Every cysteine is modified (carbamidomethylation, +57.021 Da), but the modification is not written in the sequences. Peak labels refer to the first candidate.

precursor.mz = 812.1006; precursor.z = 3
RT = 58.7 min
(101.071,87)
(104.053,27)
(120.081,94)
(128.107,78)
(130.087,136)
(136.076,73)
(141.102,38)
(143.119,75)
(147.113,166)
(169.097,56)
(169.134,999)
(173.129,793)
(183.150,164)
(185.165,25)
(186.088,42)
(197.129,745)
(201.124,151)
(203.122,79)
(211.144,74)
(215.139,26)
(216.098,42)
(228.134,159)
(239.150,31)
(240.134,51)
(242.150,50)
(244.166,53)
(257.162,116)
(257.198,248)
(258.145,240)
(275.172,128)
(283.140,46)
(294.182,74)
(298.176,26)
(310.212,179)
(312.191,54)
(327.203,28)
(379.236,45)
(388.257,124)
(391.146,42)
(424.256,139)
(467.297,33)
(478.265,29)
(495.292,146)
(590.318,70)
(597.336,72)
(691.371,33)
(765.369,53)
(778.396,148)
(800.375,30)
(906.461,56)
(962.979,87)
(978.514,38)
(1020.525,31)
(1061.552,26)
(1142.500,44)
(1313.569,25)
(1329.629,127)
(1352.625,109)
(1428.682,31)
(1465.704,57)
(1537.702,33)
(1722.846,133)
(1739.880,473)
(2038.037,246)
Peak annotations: none
Proposed peptide: no confident match
Precursor neutral mass: 2433.280 Da

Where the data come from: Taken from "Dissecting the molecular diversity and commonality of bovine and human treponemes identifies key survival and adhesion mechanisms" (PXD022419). Protease: trypsin. Instrument: Q Exactive.